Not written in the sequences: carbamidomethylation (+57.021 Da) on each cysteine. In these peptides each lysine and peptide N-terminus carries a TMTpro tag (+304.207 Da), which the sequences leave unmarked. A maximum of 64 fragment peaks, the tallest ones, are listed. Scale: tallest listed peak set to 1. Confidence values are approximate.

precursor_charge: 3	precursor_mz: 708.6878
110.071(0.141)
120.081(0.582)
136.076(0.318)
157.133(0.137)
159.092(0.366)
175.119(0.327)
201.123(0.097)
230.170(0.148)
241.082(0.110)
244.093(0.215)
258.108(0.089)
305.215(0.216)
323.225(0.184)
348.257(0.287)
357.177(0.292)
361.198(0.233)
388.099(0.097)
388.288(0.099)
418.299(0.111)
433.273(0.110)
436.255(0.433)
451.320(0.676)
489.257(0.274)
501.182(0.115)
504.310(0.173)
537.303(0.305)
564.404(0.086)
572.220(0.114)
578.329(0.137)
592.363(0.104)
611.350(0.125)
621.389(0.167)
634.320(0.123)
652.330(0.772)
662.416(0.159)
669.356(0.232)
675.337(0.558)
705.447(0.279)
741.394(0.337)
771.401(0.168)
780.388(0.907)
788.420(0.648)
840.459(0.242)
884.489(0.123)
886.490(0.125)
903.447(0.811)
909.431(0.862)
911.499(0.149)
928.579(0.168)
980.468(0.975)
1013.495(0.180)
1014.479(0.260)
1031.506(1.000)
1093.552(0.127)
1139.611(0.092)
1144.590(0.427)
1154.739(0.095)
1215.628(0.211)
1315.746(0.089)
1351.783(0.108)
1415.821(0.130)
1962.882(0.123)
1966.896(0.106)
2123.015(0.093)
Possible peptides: {"MTDQEAIQDLWQWR": "99%"}
Mods: only the fixed ones | Molecular formula: C88[13C]7H143N23[15N]2O28S | Theoretical neutral mass: 2123.0431 Da | Precursor mass error: -0.7 ppm | Bond coverage: 13 of 13 | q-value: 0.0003
Peaks accounted for:
159.092  immonium W
175.119  y1
244.093  int(DQ)
258.108  int(QE)
305.215  cleaved tag
357.177  int(IQD)
361.198  y2
436.255  b1
489.257  y3
537.303  b2
634.320  b3-H2O
652.330  b3
675.337  y4
771.401  y5-NH3
780.388  b4
788.420  y5
903.447  y6
909.431  b5
980.468  b6
1013.495  y7-H2O
1014.479  y7-NH3
1031.506  y7
1093.552  b7
1144.590  y8
1215.628  y9

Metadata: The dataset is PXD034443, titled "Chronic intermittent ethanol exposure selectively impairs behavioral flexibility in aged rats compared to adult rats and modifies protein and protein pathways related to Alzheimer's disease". The sample analysed here came from Rattus norvegicus. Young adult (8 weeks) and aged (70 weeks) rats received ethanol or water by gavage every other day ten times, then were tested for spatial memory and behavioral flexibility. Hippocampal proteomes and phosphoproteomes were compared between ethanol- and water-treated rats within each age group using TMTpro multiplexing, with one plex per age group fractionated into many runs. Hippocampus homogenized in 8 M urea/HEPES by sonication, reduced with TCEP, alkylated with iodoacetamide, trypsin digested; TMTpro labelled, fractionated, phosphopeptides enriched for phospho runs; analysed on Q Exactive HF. Sample details: material: hippocampus; time: aged (70 weeks old at start); tmt mix: ethanol gavage and water gavage rats; fraction: 2. The sample was digested using trypsin. Instrument: Q Exactive HF.